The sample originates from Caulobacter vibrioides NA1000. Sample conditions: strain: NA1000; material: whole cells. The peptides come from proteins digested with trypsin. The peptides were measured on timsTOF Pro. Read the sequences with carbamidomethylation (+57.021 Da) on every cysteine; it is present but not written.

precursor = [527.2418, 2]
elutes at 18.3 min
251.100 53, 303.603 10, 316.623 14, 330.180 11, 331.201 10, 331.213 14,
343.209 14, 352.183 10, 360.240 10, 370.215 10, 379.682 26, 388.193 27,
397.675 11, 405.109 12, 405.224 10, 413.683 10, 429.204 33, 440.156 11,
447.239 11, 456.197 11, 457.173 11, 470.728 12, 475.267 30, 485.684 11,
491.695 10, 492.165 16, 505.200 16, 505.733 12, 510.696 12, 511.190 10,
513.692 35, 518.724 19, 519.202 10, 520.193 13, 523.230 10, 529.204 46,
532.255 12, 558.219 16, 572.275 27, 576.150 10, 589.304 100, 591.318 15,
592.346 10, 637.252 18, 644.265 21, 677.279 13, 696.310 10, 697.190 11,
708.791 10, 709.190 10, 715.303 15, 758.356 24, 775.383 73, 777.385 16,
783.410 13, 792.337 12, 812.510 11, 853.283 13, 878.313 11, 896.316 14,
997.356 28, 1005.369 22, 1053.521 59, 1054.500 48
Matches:
1) DYWNDKGR (99%)
PTMs: none
Elemental formula: C46H64N14O15
Bond coverage: 4 of 7
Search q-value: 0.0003
Measured neutral mass: 1052.469 Da
Order taken from the database: D1-Y2, K6-R8
Ion assignments: 360.240 y3+, 475.267 y4+, 589.304 y5+, 775.383 y6+, 388.193 y6++, 343.209 y3-NH3+, 572.275 y5-NH3+, 758.356 y6-NH3+, 379.682 y6-NH3++, 251.100 a2+, 518.724 precursor-NH3++